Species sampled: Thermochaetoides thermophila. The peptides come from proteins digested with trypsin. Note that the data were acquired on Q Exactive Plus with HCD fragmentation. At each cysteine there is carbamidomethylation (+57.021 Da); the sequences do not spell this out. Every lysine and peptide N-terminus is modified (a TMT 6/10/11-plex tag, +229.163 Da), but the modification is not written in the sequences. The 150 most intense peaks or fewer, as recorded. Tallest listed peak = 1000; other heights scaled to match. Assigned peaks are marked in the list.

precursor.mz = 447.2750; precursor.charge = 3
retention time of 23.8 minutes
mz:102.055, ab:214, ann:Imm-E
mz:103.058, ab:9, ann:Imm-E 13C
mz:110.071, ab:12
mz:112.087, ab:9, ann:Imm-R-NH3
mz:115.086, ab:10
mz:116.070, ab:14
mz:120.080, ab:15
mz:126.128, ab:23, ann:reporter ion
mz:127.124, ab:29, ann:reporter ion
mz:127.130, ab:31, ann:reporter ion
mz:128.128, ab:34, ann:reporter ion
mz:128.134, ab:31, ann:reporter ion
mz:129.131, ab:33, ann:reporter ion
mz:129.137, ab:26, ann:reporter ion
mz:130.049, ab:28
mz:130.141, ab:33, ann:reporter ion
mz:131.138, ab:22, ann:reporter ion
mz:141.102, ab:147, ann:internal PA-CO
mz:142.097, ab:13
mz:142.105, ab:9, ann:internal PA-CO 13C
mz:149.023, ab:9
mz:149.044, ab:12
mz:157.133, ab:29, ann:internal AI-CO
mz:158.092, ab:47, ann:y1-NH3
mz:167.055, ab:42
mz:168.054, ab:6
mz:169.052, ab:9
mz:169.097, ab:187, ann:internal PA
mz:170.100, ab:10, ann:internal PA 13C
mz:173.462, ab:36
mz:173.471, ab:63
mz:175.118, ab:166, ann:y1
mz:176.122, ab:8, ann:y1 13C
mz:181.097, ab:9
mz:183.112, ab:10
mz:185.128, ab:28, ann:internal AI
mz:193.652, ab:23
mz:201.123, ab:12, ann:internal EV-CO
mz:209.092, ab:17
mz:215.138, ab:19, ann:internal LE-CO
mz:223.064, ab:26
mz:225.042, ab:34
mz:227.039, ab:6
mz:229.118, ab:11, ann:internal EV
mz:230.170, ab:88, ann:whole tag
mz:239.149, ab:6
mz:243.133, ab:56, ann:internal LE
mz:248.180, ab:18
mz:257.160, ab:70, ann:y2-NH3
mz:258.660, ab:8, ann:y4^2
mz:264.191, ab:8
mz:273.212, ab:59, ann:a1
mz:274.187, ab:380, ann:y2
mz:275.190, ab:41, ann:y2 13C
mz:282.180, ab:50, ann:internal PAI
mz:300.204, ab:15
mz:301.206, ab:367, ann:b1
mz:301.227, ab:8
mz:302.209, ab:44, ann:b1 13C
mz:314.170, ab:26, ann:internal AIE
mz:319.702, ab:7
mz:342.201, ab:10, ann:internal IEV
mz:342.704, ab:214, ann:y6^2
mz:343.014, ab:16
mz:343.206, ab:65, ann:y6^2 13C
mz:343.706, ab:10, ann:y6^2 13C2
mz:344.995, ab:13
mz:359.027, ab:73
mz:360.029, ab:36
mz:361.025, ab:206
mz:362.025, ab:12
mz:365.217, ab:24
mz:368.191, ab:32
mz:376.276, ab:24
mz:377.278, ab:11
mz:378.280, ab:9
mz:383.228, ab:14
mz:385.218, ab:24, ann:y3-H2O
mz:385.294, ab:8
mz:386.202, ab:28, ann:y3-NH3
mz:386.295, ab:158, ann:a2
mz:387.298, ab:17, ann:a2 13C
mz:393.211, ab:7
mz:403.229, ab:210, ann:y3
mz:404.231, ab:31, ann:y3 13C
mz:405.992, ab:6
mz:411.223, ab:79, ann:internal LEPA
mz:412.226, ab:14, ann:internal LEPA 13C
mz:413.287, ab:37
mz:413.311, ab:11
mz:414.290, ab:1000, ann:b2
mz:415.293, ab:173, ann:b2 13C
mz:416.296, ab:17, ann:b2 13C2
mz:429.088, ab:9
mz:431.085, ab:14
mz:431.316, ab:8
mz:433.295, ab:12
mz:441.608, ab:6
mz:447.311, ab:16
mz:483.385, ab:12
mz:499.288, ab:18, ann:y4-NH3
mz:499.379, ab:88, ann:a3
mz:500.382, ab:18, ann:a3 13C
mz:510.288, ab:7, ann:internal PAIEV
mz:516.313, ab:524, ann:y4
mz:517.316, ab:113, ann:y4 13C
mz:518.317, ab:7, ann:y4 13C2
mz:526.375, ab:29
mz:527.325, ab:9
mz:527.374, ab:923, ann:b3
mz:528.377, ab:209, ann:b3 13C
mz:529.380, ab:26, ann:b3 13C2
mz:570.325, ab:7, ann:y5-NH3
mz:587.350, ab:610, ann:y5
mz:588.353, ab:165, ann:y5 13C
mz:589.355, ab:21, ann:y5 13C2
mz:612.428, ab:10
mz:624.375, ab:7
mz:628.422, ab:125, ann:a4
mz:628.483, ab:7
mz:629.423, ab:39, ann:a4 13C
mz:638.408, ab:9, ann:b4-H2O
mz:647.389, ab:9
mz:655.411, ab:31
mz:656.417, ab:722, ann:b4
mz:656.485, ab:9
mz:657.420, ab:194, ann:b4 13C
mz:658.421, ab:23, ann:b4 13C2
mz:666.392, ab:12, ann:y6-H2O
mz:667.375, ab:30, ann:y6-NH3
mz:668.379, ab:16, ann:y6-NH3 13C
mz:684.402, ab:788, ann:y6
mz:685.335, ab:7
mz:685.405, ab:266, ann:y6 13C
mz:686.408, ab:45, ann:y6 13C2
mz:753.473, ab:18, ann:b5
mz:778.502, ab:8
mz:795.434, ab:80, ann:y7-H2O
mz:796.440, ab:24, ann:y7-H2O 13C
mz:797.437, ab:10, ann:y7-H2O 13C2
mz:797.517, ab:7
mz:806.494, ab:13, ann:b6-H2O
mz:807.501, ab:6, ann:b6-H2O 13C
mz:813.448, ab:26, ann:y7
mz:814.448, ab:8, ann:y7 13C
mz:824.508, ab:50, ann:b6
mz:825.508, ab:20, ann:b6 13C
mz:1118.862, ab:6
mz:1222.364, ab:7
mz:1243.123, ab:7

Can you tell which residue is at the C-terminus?
Arginine (R)

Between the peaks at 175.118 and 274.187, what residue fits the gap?
Gap 99.069: valine (V), residue mass 99.068.

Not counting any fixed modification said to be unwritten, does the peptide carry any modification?
No modification to report.

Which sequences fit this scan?
1) AILEPAIEVR, 99%

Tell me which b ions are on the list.
b1, b2, b3, b4, b5 and b6.

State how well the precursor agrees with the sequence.
The calculated m/z equals 447.2764; accordingly, the error equals -3.1 ppm.

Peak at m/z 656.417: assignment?
m/z: 656.417 | Ion: b4 | Description: the first 4 residues (AILE), charge 1+

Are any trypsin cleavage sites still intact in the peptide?
Count: 0.